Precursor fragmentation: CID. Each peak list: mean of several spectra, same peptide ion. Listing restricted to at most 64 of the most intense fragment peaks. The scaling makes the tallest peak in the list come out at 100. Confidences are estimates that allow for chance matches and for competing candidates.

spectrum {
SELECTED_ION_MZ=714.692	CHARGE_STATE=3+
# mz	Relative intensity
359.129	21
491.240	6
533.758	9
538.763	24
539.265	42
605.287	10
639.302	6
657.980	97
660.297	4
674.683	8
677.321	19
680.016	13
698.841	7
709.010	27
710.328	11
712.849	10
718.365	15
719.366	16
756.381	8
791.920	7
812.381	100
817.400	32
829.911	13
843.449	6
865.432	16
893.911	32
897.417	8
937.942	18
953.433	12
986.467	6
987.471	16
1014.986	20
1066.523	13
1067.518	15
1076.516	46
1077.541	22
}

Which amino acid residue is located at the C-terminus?
The residue is lysine (K).

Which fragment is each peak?
491.24: y4, 605.29: y5, 718.37: y6, 865.43: y7, 1076.52: y9, 538.76: y9²⁺, 756.38: y13²⁺, 829.91: y14²⁺, 937.94: y16²⁺, 986.47: y17²⁺, 657.98: y17³⁺, 1014.99: y18²⁺, 953.43: b9, 1066.52: b10, 533.76: b10²⁺, 639.30: b12²⁺, 712.85: b13²⁺, 719.37: y12-NH3²⁺, 817.40: b15-H2O²⁺, 709.01: p-NH3³⁺, 1067.52: b10 13C

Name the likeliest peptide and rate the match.
LGPSEFGHQIPNFLNQESK (99%)